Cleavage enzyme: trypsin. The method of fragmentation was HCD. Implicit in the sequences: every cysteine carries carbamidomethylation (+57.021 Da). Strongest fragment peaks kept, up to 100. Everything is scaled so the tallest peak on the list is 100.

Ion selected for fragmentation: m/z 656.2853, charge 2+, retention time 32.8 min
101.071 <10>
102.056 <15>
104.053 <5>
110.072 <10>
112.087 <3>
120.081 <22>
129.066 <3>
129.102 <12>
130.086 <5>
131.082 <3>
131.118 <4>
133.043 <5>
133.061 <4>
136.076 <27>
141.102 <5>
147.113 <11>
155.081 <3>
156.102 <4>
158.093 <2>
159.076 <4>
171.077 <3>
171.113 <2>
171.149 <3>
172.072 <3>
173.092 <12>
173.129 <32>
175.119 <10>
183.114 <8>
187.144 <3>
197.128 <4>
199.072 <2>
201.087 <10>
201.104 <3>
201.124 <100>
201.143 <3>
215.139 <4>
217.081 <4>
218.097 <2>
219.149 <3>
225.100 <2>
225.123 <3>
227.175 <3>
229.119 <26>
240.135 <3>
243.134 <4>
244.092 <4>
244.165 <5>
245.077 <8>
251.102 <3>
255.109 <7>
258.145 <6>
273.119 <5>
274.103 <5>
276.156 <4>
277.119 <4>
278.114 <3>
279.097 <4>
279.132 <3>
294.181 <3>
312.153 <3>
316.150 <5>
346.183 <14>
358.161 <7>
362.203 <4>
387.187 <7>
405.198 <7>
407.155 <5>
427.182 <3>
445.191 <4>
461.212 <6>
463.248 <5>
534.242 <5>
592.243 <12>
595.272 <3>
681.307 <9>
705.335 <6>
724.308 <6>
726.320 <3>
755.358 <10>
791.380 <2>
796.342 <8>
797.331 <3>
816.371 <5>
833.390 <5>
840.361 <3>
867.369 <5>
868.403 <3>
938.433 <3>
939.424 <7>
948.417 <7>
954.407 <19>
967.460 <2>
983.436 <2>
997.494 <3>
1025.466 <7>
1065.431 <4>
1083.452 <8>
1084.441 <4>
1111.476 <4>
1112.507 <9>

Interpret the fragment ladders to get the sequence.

The neutral mass calculated from the precursor m/z 656.2853 and charge 2+ is 1310.556 Da.

The y series is read from the C-terminus and starts from water plus a proton (19.018):
y1 147.113: +128.095 = K
y2 276.156: +129.043 = E
y3 405.198: +129.042 = E
y4 534.242: +129.044 = E
y5 681.307: +147.065 = F
y6 796.342: +115.035 = D
y7 867.369: +71.027 = A
y8 954.407: +87.038 = S
y9 1083.452: +129.045 = E
From the last y ion up to MH+: 228.11 = a gap (could be D + L/I, or E + V, or M + P, in either order)

b series, N-terminal residue first, counted from a proton (1.007):
b2 229.119: +228.112 = a gap (could be D + L/I, or E + V, or M + P, in either order)
b3 358.161: +129.042 = E
b4 445.191: +87.030 = S

Putting the steps together: {228.112}ESADFEEEK. This is not a full sequence.

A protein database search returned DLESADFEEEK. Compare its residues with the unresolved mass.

The gap of 228.112 is DL, calculated 228.111.
Whole peptide: calculated 1310.551 Da, measured 1310.556.

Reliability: very strong, 99%
Interpreted peaks:
- 102.056: imm. E
- 120.081: imm. F
- 129.102: y1-H2O
- 130.086: y1-NH3
- 147.113: y1
- 201.124: a2
- 229.119: b2
- 258.145: y2-H2O
- 274.103: int(SAD)
- 276.156: y2
- 358.161: b3
- 387.187: y3-H2O
- 405.198: y3
- 427.182: b4-H2O
- 445.191: b4
- 534.242: y4
- 681.307: y5
- 796.342: y6
- 867.369: y7
- 954.407: y8
- 1065.431: y9-H2O
- 1083.452: y9